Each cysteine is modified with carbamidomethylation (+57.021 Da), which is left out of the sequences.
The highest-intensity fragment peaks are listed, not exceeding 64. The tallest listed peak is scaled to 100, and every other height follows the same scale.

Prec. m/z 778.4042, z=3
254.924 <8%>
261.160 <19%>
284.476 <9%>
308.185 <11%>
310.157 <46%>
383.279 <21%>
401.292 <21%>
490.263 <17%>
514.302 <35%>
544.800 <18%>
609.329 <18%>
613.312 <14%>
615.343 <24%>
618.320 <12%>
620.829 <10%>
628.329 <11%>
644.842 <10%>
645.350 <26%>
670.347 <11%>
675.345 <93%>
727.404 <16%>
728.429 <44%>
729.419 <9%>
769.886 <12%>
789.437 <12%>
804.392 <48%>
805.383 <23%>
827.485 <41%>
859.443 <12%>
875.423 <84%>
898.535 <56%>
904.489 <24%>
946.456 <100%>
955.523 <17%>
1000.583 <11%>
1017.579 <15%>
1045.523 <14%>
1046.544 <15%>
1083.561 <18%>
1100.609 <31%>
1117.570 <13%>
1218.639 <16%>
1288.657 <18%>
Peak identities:
261.160,b2
490.263,y4
618.320,y5
675.345,y6
789.437,b8
804.392,y7
875.423,y8
904.489,b9
946.456,y9
1017.579,b10
1045.523,y10
1288.657,b13
Match: LFGSVTALDIAEAVAAEGQSIDR, probability 99%
Calculated mass: 2332.1911 Da
Precursor mass error: -0.1 ppm
Intensity explained: 42%
Cleavages seen: 11 of 22
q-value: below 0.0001
Protein match: Large ribosomal subunit protein bL9 (rplI, Q1D289)
Protein positions: 89-111
Organism: Myxococcus xanthus

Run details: The sample was obtained from Myxococcus xanthus. Sample conditions: material: cells; treatment: biotin 100 µM and cephalexin 35 µg/ml; time: 4 h; medium: 1% CTT liquid medium; extract: streptavidin enrichment of biotinylated proteins, on-bead tryptic digest. The protease used was trypsin. Measured on Orbitrap Exploris 480 (HCD).